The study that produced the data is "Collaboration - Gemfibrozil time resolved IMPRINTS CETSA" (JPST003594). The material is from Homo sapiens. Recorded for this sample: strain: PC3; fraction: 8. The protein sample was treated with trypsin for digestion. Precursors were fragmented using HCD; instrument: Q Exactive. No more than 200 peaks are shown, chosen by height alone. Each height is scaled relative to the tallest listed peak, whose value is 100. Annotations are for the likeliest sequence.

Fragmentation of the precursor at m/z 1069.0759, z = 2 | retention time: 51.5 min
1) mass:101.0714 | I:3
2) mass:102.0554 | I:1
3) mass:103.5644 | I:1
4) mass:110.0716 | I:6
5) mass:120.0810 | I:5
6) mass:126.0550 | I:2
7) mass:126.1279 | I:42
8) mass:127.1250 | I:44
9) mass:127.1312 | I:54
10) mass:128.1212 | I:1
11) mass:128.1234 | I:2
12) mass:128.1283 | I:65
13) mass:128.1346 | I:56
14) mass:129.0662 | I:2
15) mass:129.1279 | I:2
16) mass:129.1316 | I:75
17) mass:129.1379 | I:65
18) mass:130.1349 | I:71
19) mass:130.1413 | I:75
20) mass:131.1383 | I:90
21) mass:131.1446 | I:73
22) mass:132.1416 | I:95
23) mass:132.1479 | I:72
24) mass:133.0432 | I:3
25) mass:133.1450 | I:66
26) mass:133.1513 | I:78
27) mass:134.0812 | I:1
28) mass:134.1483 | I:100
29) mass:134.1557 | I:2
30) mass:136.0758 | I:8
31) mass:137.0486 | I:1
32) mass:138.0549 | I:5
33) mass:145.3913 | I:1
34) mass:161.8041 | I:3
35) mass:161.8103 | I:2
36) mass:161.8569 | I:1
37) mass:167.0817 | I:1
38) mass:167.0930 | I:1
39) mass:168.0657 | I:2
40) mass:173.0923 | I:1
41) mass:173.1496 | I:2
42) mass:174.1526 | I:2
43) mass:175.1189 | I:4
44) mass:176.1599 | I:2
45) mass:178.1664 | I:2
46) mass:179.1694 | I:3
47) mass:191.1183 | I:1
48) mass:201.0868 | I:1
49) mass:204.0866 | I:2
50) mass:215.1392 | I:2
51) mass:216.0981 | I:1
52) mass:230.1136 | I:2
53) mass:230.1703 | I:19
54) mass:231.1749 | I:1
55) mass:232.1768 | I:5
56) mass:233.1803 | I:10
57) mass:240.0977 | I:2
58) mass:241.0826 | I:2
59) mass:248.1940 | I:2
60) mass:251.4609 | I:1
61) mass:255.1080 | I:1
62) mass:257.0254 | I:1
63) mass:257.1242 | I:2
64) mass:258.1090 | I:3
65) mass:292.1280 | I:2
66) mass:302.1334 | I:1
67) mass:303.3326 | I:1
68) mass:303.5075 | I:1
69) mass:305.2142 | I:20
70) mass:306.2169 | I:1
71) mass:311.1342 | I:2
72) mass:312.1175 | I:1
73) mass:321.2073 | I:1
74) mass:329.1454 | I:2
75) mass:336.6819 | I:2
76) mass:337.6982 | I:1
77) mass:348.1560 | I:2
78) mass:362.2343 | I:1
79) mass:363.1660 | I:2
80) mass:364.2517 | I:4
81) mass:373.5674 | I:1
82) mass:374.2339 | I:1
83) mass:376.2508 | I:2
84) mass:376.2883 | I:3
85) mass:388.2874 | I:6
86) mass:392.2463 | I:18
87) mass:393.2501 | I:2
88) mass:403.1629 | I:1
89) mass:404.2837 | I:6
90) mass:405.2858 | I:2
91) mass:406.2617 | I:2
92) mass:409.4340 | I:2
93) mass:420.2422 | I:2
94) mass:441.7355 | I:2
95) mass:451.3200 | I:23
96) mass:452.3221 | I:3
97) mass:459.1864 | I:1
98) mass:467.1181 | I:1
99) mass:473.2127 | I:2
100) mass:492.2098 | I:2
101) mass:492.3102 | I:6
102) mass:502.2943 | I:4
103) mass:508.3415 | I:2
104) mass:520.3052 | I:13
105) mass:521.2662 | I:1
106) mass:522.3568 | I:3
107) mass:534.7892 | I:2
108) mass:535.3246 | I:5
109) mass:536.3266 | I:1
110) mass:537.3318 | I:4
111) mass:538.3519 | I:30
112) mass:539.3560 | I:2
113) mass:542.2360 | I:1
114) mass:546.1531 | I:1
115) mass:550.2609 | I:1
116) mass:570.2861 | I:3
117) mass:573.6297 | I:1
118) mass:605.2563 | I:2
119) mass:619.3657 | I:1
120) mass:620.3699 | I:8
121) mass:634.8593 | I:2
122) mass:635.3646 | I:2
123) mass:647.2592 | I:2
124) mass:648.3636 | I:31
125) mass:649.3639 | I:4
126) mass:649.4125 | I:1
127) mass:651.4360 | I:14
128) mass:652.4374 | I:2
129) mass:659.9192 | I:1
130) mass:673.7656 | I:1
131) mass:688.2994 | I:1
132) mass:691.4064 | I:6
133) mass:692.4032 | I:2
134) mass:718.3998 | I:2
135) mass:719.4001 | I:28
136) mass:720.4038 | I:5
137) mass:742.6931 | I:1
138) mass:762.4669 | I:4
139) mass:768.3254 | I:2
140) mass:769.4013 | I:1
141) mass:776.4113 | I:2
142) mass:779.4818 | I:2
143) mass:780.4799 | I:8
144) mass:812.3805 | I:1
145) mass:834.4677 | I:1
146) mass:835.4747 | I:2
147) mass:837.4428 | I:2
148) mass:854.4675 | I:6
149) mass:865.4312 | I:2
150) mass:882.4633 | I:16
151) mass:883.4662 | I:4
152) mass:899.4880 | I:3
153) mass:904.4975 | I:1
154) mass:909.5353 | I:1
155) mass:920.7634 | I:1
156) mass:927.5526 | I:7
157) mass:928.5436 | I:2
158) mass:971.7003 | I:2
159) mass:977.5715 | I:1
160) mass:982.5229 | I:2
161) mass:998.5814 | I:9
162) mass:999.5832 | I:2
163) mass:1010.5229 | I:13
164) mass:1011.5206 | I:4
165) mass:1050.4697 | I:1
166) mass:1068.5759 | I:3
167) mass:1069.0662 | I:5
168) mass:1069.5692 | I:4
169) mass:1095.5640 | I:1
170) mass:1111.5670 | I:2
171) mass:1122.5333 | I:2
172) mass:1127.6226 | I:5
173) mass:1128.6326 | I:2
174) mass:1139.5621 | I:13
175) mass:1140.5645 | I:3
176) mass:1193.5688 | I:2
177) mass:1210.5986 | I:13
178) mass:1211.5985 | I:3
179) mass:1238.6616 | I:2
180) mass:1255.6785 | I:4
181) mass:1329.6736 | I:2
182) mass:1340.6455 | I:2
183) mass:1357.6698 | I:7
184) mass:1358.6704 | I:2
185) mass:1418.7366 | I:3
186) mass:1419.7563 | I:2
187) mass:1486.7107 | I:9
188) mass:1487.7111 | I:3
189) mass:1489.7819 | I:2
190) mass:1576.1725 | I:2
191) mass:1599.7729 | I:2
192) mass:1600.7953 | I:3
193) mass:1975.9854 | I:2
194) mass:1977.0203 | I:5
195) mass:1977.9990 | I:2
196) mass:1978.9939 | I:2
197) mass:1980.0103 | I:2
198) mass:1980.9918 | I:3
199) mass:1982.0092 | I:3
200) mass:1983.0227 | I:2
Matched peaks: 134.1483 is tag reporter, 132.1416 is tag reporter, 131.1383 is tag reporter, 133.1513 is tag reporter, 130.1413 is tag reporter, 129.1316 is tag reporter, 131.1446 is tag reporter, 132.1479 is tag reporter, 130.1349 is tag reporter, 133.1450 is tag reporter, 129.1379 is tag reporter, 128.1283 is tag reporter, 128.1346 is tag reporter, 127.1312 is tag reporter, 127.1250 is tag reporter, 126.1279 is tag reporter, 648.3636 is b3, 538.3519 is y2, 719.4001 is b4, 451.3200 is y1, 305.2142 is tag ion, 392.2463 is b1, 882.4633 is b5, 651.4360 is y3, 1010.5229 is b6, 520.3052 is b2, 1210.5986 is b8, 1139.5621 is b7, 998.5814 is y6, 1486.7107 is b10, 780.4799 is y4, 620.3699 is a3, 136.0758 is imm Y, 927.5526 is y5, 1357.6698 is b9, 492.3102 is a2, 854.4675 is a5, 691.4064 is a4, 720.4038 is b4 13C, 120.0810 is imm F, 1127.6226 is y7, 364.2517 is a1, 762.4669 is y4-H2O, 1255.6785 is y8, 883.4662 is b5 13C, 649.3639 is b3 13C, 502.2943 is b2-H2O, 1011.5206 is b6 13C, 1140.5645 is b7 13C, 258.1090 is internal-QE, 1418.7366 is y9, 1487.7111 is b10 13C, 1211.5985 is b8 13C, 101.0714 is imm Q, 452.3221 is y1 13C, 1111.5670 is a7, 292.1280 is internal-YQ, 1340.6455 is b9-NH3, 348.1560 is internal-EAF, 1329.6736 is a9, 999.5832 is y6 13C, 982.5229 is a6, 539.3560 is y2 13C, 393.2501 is b1 13C, 257.1242 is internal-QQ, 311.1342 is internal-QEA-H2O, 329.1454 is internal-QEA, 363.1660 is internal-QAY, 1358.6704 is b9 13C, 240.0977 is internal-QE-H2O, 1238.6616 is y8-NH3, 230.1136 is internal-QE-CO, 1128.6326 is y7 13C, 492.2098 is internal-AYQE, 1122.5333 is b7-NH3, 134.1557 is tag reporter, 692.4032 is a4 13C, 1489.7819 is y10, 128.1234 is tag reporter, 1193.5688 is b8-NH3, 652.4374 is y3 13C, 865.4312 is b5-NH3, 129.1279 is tag reporter, 201.0868 is internal-EA, 173.0923 is internal-EA-CO, 306.2169 is tag ion 13C, 128.1212 is tag reporter, 909.5353 is y5-H2O, 102.0554 is imm E
Assignment: [TMTpro]-SQQAYQEAFEISK[TMTpro] [99%]
Modified residues: a TMTpro tag on the N-terminus and a TMTpro tag on K13; Mass error: +1.1 ppm; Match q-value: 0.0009; Measured neutral mass: 2136.137 Da; Cleavage: one end was not made by the enzyme; Residues the ladder does not order: none